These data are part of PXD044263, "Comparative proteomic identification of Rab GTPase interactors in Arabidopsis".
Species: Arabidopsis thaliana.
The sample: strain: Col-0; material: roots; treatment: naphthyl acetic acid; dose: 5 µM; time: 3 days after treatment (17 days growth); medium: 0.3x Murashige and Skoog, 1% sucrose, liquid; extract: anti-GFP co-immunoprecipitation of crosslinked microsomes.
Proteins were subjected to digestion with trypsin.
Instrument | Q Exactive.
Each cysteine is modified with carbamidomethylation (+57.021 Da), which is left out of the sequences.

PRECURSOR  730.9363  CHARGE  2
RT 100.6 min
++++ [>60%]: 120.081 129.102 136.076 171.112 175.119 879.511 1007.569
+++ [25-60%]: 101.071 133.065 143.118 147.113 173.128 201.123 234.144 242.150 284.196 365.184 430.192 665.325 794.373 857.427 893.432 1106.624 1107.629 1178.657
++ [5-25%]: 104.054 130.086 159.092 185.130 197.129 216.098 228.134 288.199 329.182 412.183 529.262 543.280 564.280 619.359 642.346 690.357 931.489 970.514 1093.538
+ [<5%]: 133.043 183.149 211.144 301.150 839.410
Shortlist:
  LGLAVQFLSMILR (prob. 0.99)
Error: -0.3 ppm | Matched intensity: 43%
Labelled peaks:
175.119: y1 +R
288.199: y2 +L
619.359: y5 +SMI
879.511: y7 +FL
1007.569: y8 +Q
1106.624: y9 +V
171.112: b2 +LG
284.196: b3 +L
143.118: a2
242.150: int(GLA)
101.071: immonium Q
104.054: immonium M
120.081: immonium F
1107.629: y9 M+1